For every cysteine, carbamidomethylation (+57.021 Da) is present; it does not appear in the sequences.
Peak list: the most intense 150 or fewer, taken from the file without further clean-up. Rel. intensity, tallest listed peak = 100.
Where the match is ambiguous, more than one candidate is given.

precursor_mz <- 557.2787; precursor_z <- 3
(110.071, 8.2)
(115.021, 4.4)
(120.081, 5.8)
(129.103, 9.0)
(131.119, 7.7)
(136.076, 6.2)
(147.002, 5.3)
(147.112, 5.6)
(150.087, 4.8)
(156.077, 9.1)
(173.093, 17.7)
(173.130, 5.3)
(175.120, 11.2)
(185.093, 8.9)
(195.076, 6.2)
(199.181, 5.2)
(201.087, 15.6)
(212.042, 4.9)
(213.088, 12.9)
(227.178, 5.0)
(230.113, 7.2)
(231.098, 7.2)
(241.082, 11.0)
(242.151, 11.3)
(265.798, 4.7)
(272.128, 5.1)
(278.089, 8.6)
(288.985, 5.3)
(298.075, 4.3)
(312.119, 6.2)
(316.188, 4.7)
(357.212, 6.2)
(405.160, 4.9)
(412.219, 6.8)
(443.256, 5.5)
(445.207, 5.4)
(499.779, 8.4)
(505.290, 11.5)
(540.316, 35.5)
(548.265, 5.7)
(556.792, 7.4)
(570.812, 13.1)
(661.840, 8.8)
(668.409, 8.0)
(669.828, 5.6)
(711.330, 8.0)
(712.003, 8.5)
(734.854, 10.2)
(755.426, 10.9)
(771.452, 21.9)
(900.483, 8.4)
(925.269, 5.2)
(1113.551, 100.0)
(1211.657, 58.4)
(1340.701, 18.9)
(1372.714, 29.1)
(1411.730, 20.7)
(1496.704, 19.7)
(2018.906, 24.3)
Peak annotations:
147.112 → y1
443.256 → y4
540.316 → y5
668.409 → y6
505.290 → y9²⁺
570.812 → y10²⁺
1211.657 → y11
1340.701 → y12
1411.730 → y13
129.103 → y1-H2O
661.840 → y12-H2O²⁺
241.082 → b2-H2O
312.119 → b3-H2O
231.098 → a2
Interpretation: EEAEAMNNLKPPQAK
How sure: 0.99
Calculated mass: 1668.8141 Da
Protein: Ashwin (C2orf49, Q9BVC5)
Position in protein: 209-223
Observed mass: 1668.814 Da
Order taken from the database: N7-L9, P12-A14

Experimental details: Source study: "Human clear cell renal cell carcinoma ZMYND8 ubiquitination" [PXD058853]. Sample organism: Homo sapiens. The sample: strain: HEK293T; material: cell lysate immunoprecipitate; genotype: overexpression of tagged ZMYND8, ubiquitin and SPOP. The protease here was trypsin. Source instrument: LTQ Orbitrap Elite. Fragments with a clear isotope pattern were recalculated as singly charged ions.